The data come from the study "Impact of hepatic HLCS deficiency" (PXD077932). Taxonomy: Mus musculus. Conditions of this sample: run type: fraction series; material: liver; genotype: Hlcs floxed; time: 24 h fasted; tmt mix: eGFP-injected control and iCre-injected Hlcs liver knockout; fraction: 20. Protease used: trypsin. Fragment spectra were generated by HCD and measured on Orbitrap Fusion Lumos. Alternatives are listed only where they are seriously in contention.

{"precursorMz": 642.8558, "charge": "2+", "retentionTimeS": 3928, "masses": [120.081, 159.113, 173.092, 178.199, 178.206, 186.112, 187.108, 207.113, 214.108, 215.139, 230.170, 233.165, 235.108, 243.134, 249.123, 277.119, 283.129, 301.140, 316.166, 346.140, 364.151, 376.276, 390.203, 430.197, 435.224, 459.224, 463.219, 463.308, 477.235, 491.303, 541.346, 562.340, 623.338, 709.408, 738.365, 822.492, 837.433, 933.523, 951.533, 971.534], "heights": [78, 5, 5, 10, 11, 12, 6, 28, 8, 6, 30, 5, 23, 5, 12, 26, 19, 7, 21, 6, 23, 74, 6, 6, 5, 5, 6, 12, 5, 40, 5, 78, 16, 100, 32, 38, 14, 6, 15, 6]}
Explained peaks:
ion	m/z
y1	376.276
y2	491.303
y3	562.340
y4	709.408
y5	822.492
y6	951.533
b2	187.108
b4	463.219
y6-H2O	933.523
b3-H2O	316.166
a2	159.113
a4	435.224
SF-CO internal	207.113
EL-CO internal	215.139
SF internal	235.108
EL internal	243.134
FE-CO internal	249.123
FE internal	277.119
SFE-H2O internal	346.140
SFE internal	364.151
FEL internal	390.203
SFEL internal	477.235
Imm-F	120.081
tag ion	230.170
Interpretation: VSFELFADK[TMT6plex], 0.99
Matched intensity: 79%
Backbone bonds with an ion: 7 of 8
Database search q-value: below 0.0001